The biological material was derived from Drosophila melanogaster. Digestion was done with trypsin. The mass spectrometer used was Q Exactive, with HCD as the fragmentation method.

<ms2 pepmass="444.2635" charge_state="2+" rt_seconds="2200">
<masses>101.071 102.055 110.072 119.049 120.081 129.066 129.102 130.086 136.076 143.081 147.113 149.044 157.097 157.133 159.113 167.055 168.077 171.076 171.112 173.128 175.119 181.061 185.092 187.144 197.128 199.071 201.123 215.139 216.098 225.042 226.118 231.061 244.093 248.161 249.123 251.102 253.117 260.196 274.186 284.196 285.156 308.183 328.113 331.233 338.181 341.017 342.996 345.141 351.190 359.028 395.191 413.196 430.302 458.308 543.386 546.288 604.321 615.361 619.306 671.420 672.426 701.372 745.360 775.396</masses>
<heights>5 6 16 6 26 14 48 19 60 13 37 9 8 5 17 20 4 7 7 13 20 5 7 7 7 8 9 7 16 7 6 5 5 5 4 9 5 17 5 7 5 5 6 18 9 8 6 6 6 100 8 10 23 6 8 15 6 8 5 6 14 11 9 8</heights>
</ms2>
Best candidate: TNEIVALK (prob. 99%)
PTMs: none
Chemical formula: C39H70N10O13
Precursor mass error: +0.1 ppm
Explained intensity: 29%
Cleavages seen: 6 of 7
Protein: Serine/threonine-protein kinase PITSLRE (Pitslre, Q9VPC0)
Taxon: Drosophila melanogaster
Precursor neutral mass: 886.512 Da
Order taken from the database: T1-N2
Peak labels:
| m/z | ion |
|---|---|
| 147.11 | y1 |
| 260.20 | y2 |
| 331.23 | y3 |
| 430.30 | y4 |
| 543.39 | y5 |
| 672.43 | y6 |
| 216.10 | b2 |
| 345.14 | b3 |
| 129.10 | y1-H2O |
| 130.09 | y1-NH3 |
| 199.07 | b2-NH3 |
| 328.11 | b3-NH3 |
| 284.20 | internal-IVA |
| 102.06 | Imm-E |